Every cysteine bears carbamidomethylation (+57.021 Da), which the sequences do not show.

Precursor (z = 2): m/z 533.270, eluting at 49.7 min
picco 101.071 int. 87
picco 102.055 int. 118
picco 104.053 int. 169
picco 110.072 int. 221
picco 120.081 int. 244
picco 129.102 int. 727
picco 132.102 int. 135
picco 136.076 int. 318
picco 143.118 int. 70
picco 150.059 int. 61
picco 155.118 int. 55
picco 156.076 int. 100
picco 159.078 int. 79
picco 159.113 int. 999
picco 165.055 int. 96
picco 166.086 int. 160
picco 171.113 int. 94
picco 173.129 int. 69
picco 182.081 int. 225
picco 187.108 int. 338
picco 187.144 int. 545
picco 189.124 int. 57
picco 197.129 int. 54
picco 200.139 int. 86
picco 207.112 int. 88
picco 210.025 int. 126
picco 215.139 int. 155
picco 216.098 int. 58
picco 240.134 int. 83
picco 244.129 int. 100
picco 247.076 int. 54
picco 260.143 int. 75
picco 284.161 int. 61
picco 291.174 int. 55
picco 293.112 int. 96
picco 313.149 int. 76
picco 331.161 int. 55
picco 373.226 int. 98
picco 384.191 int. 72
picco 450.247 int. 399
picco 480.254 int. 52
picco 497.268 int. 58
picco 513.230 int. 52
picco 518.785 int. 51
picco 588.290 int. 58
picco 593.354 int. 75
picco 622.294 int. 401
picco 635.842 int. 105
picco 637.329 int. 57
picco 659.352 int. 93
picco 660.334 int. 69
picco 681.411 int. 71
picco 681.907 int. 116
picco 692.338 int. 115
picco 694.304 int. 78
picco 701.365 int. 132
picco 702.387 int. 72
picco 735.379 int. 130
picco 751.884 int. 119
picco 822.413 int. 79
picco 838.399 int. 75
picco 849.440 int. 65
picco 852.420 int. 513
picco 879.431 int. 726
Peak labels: 166.09 -> y1, 450.25 -> y3, 622.29 -> y5, 735.38 -> y6, 822.41 -> y7, 879.43 -> y8, 187.11 -> b2, 244.13 -> b3, 331.16 -> b4, 313.15 -> b4-H2O, 159.11 -> a2, 101.07 -> immonium Q, 120.08 -> immonium F
Likeliest peptide: SVGSIGDQRF
Confidence: 99%
Mods: none; Matched intensity: 37%; Bond coverage: 6 of 9; Protein match: DmX-like protein 1 (DMXL1, Q9Y485); Position in protein: 19-28; Species: Homo sapiens; Observed mass: 1064.525 Da

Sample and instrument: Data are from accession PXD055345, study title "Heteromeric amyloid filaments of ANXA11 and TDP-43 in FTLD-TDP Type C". The sample derives from Homo sapiens. Experimental condition: material: prefrontal cortex, sarkosyl-insoluble filament extract; clinical group: FTLD-TDP type C; extract: sarkosyl-insoluble, chymotrypsin digest; fraction: 2. Protease: chymotrypsin. Fragmentation by HCD; spectra measured on Q Exactive Plus.